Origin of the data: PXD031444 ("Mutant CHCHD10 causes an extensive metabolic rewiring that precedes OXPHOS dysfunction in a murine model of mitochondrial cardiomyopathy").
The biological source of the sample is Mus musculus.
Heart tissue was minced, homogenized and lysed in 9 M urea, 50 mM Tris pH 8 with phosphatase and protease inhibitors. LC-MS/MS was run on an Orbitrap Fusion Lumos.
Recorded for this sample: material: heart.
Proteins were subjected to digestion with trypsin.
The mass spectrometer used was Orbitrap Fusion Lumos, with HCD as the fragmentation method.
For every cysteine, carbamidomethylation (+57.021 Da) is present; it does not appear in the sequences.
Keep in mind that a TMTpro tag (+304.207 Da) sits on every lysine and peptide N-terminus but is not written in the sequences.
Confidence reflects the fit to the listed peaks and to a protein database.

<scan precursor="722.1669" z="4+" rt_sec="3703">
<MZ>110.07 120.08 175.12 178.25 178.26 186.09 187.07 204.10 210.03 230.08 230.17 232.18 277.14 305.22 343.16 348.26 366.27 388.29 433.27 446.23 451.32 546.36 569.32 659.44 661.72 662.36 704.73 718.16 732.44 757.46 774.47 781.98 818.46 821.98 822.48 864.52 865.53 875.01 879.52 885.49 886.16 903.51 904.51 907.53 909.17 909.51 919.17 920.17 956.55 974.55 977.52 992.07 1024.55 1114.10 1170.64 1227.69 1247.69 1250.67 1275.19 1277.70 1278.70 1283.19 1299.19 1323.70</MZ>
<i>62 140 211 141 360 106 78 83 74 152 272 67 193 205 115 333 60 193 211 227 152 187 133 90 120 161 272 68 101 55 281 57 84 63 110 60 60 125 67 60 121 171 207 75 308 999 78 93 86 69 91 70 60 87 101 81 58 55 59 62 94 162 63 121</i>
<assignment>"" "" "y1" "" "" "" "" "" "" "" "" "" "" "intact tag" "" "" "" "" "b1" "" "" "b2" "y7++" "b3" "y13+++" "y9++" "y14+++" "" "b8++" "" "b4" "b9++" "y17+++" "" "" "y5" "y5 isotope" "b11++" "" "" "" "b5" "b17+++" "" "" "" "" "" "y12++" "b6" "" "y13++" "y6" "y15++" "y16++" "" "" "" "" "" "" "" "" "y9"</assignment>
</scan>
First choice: QILDEAGKVGELCAGKER
Chance of being right: 0.99
Elemental formula: C106[13C]21H216N28[15N]6O38S
Calculated mass: 2884.6262 Da
Share of listed intensity explained: 37%
Backbone bonds with an ion: 12 of 17
Protein match: Vinculin (Vcl, Q64727)
Species: Mus musculus
Stretches of unproven order: G7-K8, G10-E11, A14-E17